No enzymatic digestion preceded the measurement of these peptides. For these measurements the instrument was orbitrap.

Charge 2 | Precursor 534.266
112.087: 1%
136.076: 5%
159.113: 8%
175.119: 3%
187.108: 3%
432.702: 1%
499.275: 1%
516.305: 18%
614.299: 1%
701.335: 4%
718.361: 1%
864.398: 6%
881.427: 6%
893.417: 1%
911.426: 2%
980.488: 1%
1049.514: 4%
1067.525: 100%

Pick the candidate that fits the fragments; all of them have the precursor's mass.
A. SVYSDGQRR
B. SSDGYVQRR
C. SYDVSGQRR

Chosen: A (SVYSDGQRR). The matched b and y ions number 7 for A, 3 for B and 4 for C.

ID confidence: 0.99
Matched peaks:
175.119	y1+ +R
516.305	y4+ +GQR
718.361	y6+ +SD
881.427	y7+ +Y
980.488	y8+ +V
187.108	b2+ +SV
893.417	b8+
499.275	y4-NH3+
614.299	y5-NH3+
701.335	y6-NH3+
864.398	y7-NH3+
432.702	y7-NH3++
159.113	a2+
1067.525	precursor+
112.087	R-NH3 immonium
136.076	Y immonium